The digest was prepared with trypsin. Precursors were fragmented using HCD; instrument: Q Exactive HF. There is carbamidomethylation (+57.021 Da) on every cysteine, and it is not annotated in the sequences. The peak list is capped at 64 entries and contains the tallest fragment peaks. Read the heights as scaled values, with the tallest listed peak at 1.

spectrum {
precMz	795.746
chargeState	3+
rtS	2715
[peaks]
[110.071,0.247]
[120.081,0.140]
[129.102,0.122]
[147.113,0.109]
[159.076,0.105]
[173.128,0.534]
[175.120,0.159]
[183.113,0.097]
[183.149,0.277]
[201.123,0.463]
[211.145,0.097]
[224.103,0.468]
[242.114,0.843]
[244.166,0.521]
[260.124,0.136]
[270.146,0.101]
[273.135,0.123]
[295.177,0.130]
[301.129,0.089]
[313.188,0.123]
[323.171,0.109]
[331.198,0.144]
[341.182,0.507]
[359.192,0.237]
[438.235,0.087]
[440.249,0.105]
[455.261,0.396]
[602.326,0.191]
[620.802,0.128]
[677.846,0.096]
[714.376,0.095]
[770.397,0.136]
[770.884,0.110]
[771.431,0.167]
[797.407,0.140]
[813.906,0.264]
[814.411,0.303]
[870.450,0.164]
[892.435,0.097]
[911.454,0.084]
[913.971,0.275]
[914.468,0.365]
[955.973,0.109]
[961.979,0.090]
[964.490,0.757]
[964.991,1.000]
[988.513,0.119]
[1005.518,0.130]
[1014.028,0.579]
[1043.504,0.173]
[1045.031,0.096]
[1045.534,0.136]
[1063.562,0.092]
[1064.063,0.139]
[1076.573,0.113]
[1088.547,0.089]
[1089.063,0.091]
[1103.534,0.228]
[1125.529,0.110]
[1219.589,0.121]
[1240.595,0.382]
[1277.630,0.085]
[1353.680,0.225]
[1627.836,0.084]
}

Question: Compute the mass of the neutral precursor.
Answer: Taking the proton mass 1.00728 off the m/z and then multiplying by 3 gives 2384.216 Da.

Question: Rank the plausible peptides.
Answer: GTTVVTSLSSVLHDEKEFPNPK
Confidence: very high

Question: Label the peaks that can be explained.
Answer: y1 at 147.11, y2 at 244.17, y4 at 455.26, y5 at 602.33, y8 at 988.51, y9 at 1103.53, y10 at 1240.60, y10^2+ at 620.80, y11 at 1353.68, y13^2+ at 770.40, y14^2+ at 813.91, y15^2+ at 870.45, y16^2+ at 913.97, y17^2+ at 964.49, y18^2+ at 1014.03, y19^2+ at 1063.56, b2 at 159.08, b3 at 260.12, b4 at 359.19, y1-H2O at 129.10, y4-NH3 at 438.24, y17-NH3^2+ at 955.97, b3-H2O at 242.11, b4-H2O at 341.18, b5-H2O at 440.25, b19-H2O^2+ at 1005.52, a4 at 331.20, int(TV-CO) at 173.13, int(TV-H2O) at 183.11, int(TV) at 201.12, Imm-H at 110.07, Imm-F at 120.08, y14^2+ M+1 at 814.41, y16^2+ M+1 at 914.47, y17^2+ M+1 at 964.99, y19^2+ M+1 at 1064.06